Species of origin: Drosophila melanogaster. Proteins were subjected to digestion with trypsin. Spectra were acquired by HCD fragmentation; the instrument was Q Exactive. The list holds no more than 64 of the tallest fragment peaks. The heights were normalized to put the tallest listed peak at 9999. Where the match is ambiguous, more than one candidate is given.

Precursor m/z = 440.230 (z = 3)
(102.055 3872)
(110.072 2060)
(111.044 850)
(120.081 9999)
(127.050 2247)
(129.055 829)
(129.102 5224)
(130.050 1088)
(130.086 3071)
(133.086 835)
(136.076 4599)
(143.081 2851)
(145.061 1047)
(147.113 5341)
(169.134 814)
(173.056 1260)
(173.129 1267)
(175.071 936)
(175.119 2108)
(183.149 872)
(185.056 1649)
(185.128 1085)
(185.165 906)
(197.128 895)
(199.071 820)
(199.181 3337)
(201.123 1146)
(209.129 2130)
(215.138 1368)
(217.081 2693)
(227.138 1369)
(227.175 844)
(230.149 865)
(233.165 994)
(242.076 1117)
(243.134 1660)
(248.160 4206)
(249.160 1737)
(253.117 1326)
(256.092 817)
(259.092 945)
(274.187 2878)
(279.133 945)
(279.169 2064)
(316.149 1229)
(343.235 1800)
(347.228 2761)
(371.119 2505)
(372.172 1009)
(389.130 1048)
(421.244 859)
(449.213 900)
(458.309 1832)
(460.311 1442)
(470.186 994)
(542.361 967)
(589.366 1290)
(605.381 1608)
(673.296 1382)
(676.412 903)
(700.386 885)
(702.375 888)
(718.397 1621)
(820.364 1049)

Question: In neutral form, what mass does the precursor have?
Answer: Result 1317.668 Da; calc: (m/z − 1.00728) × 3.

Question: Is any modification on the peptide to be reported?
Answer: Nope.

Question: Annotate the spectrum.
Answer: {"147.113": "y1", "248.160": "y2", "347.228": "y3", "460.311": "y4", "718.397": "y6", "173.056": "b2", "389.130": "b4", "129.102": "y1-18", "130.086": "y1-17", "230.149": "y2-18", "700.386": "y6-18", "242.076": "b3-18", "371.119": "b4-18", "470.186": "b5-18", "145.061": "a2", "316.149": "internal SEV", "102.055": "imm. E"}

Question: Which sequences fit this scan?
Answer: {"GDSEVLEEIVTK": "99%"}